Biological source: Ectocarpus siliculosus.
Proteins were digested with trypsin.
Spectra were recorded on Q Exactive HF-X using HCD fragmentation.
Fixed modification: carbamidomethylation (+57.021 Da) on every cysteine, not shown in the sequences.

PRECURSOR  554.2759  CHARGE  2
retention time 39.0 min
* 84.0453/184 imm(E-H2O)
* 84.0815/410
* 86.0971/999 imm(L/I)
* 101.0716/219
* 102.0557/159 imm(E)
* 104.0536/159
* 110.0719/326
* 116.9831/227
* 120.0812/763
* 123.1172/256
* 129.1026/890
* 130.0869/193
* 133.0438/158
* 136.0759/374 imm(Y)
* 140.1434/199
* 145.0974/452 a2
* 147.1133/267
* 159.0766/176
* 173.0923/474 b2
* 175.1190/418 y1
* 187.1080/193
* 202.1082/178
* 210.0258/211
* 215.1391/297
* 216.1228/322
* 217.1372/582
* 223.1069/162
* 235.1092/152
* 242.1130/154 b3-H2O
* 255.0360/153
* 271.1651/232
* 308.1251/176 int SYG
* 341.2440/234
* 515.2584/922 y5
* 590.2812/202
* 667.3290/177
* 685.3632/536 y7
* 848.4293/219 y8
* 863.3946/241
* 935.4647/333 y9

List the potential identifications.
TASYGLPGEGR
Match probability: 0.99
Could also be: -

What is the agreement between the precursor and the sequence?
The m/z should be 554.2751 in theory, so the error is +1.5 ppm.

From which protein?
EsV-1-7 (Esi_0031_0115, D8LKX9), residues 187 to 197.